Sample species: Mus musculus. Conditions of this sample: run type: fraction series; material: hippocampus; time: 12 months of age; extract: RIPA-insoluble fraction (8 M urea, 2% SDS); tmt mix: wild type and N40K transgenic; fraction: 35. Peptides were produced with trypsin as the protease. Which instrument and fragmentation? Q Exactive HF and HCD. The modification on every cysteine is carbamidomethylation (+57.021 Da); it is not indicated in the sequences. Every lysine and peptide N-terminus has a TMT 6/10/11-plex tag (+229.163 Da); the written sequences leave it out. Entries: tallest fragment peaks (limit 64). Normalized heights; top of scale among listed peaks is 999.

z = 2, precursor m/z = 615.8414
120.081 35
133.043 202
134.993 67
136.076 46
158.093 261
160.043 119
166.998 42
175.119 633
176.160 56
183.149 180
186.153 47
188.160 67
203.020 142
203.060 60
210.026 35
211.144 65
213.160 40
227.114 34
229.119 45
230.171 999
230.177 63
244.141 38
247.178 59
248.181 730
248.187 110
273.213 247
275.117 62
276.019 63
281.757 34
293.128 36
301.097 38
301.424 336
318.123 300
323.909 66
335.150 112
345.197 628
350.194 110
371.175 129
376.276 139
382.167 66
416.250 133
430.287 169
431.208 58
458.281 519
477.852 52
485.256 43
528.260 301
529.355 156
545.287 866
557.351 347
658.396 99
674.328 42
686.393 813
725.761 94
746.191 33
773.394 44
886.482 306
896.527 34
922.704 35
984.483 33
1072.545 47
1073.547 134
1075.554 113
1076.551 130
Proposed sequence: DLVEPLCR (prob. 99%)
Precursor mass error: +3.4 ppm | Share of listed intensity explained: 66% | Backbone bonds with an ion: 6 of 7 | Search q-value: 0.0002 | From protein: StAR-related lipid transfer protein 13 (Stard13, Q923Q2) | Residues: 101-108 | Protein's organism: Mus musculus | Observed mass: 1229.668 Da
Matched peaks: 175.119 -> y1, 335.150 -> y2, 545.287 -> y4, 674.328 -> y5, 773.394 -> y6, 886.482 -> y7, 345.197 -> b1, 458.281 -> b2, 557.351 -> b3, 686.393 -> b4, 896.527 -> b6, 158.093 -> y1-NH3, 318.123 -> y2-NH3, 431.208 -> y3-NH3, 528.260 -> y4-NH3, 430.287 -> a2, 529.355 -> a3, 658.396 -> a4, 183.149 -> internal PL-CO, 211.144 -> internal PL, 213.160 -> internal LV, 229.119 -> internal VE, 371.175 -> internal PLC, 133.043 -> imm(C(cam)), 230.171 -> intact tag